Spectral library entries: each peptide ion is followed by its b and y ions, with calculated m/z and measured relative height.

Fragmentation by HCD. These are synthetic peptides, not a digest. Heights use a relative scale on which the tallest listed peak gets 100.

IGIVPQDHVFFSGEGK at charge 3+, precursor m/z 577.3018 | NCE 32
674.320 <100> (y12^2+)
171.113 <16> (b2)
723.854 <16> (y13^2+)
284.197 <15> (b3)
204.134 <12> (y2)
771.367 <11> (y7)
1347.633 <9> (y12)
808.907 <7> (y15^2+)
477.230 <6> (y5)
624.299 <6> (y6)
1122.521 <5> (y10)
390.198 <4> (y4)
870.436 <4> (y8)
1007.495 <4> (y9)
147.113 <3> (y1)
625.794 <3> (y11^2+)
504.251 <2> (y9^2+)
333.177 <1> (y3)
383.265 <1> (b4)
561.764 <1> (y10^2+)
1250.580 <1> (y11)

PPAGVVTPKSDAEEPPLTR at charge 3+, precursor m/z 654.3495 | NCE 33
583.356 <100> (y5)
622.356 <44> (b7)
1114.537 <27> (y10)
712.399 <21> (y6)
912.479 <21> (y8)
841.441 <20> (y7)
670.346 <19> (y12^2+)
292.182 <18> (y5^2+)
521.308 <17> (b6)
932.494 <17> (y18^2+)
883.968 <14> (y17^2+)
1027.505 <14> (y9)
422.240 <13> (b5)
486.303 <13> (y4)
525.285 <13> (b11^2+)
1339.685 <12> (y12)
848.449 <11> (y16^2+)
689.846 <9> (b14^2+)
770.404 <7> (y14^2+)
847.504 <7> (b9)
175.119 <6> (y1)
720.870 <6> (y13^2+)
424.255 <5> (b9^2+)
467.771 <5> (b10^2+)
195.113 <4> (b2)
266.150 <4> (b3)
621.820 <4> (y11^2+)
1242.632 <4> (y11)
323.171 <3> (b4)
1440.733 <3> (y13)
276.167 <2> (y2)
625.325 <2> (b13^2+)
738.372 <2> (b15^2+)
843.441 <2> (b17^2+)

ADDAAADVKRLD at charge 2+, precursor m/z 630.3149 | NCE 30
816.457 <100> (y7)
302.098 <87> (b3)
479.769 <73> (y9^2+)
887.495 <73> (y8)
373.135 <67> (b4)
537.283 <60> (y10^2+)
745.420 <60> (y6)
187.071 <47> (b2)
444.173 <40> (b5)
444.251 <27> (y8^2+)
563.796 <27> (b11^2+)
958.532 <27> (y9)
403.230 <20> (y3)
408.732 <20> (y7^2+)
531.325 <20> (y4)
507.254 <13> (b10^2+)
1073.559 <13> (y10)
134.045 <7> (y1)
515.210 <7> (b6)

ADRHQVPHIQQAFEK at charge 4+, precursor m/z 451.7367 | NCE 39
707.358 <100> (b6)
471.239 <77> (b8^2+)
147.113 <45> (y1)
480.231 <40> (b4)
304.649 <39> (b5^2+)
354.183 <38> (b6^2+)
591.810 <33> (b10^2+)
608.290 <32> (b5)
343.172 <30> (b3)
423.224 <22> (y3)
527.781 <21> (b9^2+)
402.709 <20> (b7^2+)
276.155 <18> (y2)
655.839 <16> (b11^2+)
494.261 <15> (y4)
394.876 <12> (b10^3+)
941.470 <12> (b8)
750.378 <8> (y6)
240.619 <7> (b4^2+)
500.764 <6> (y8^2+)
622.320 <6> (y5)
691.358 <6> (b12^2+)
578.301 <5> (y14^3+)
863.462 <5> (y7)
804.411 <4> (b7)
1000.521 <4> (y8)
187.071 <3> (b2)
314.495 <3> (b8^3+)
352.190 <3> (b9^3+)
549.291 <3> (y9^2+)
437.562 <2> (b11^3+)
598.825 <2> (y10^2+)
1054.554 <2> (b9)
1097.574 <2> (y9)

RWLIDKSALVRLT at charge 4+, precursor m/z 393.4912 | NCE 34
488.319 <100> (y4)
759.472 <73> (y7)
456.272 <71> (b3)
389.251 <62> (y3)
684.383 <37> (b5)
343.188 <34> (b2)
672.440 <34> (y6)
601.403 <23> (y5)
569.356 <20> (b4)
485.777 <12> (b8^2+)
444.287 <11> (y8^2+)
450.259 <9> (b7^2+)
812.478 <7> (b6)
120.066 <6> (y1)
501.801 <6> (y9^2+)
887.567 <5> (y8)
1002.594 <5> (y9)
233.150 <4> (y2)
472.285 <3> (y12^3+)
244.663 <2> (y4^2+)
446.938 <2> (b11^3+)

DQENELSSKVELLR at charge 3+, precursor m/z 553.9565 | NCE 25
708.888 <100> (y12^2+)
644.367 <36> (y11^2+)
244.093 <25> (b2)
466.282 <13> (y8^2+)
522.824 <13> (y9^2+)
530.330 <8> (y4)
587.346 <8> (y10^2+)
629.398 <6> (y5)
373.135 <5> (b3)
401.287 <3> (y3)
422.766 <3> (y7^2+)
931.557 <3> (y8)
379.250 <2> (y6^2+)
616.221 <2> (b5)
175.119 <1> (y1)
288.203 <1> (y2)
315.203 <1> (y5^2+)

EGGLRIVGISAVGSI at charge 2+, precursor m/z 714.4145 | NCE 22
895.536 <100> (b9)
605.351 <87> (b13^2+)
576.840 <86> (b12^2+)
527.306 <81> (b11^2+)
1053.605 <72> (b11)
648.867 <71> (b14^2+)
1152.674 <71> (b12)
533.293 <68> (y6)
276.155 <58> (y3)
725.430 <47> (b7)
375.224 <44> (y4)
219.134 <43> (y2)
626.362 <28> (b6)
703.398 <26> (y8)
1209.695 <24> (b13)
491.788 <20> (b10^2+)
132.102 <19> (y1)
982.568 <18> (b10)
446.261 <14> (y5)
782.452 <8> (b8)
802.467 <8> (y9)
448.272 <6> (b9^2+)
646.377 <4> (y7)
1296.727 <3> (b14)
915.551 <2> (y10)
1071.652 <2> (y11)
357.177 <1> (b4)